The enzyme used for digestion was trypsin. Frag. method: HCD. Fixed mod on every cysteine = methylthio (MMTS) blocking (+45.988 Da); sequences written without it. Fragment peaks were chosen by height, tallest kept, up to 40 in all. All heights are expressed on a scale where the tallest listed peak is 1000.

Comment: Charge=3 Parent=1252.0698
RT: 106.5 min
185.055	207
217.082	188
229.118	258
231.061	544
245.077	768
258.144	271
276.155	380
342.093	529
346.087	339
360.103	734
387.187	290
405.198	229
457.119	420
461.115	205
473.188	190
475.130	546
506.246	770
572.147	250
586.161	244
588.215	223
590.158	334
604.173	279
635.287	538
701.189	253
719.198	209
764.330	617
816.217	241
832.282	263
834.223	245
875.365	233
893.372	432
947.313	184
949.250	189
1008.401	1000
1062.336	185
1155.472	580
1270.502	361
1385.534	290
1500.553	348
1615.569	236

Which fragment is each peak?
y2: 276.155
y3: 405.198
y4: 506.246
y5: 635.287
y6: 764.330
y7: 893.372
y8: 1008.401
y9: 1155.472
y10: 1270.502
y11: 1385.534
y12: 1500.553
y13: 1615.569
b2: 229.118
b4: 473.188
b5: 588.215
b7: 832.282
b8: 947.313
b9: 1062.336
y2-H2O: 258.144
y3-H2O: 387.187
y7-H2O: 875.365
DE-CO internal: 217.082
DD internal: 231.061
DE internal: 245.077
DED-H2O internal: 342.093
DDD internal: 346.087
DED internal: 360.103
DDDD internal: 461.115
DEDD internal: 475.130

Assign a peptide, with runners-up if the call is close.
LDEDDEDDDEDDEDDEDDDDDDFDEEETEEK [high]

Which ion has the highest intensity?
That peak, m/z 1008.401, is y8: the last 8 residues (DEEETEEK), charge 1+.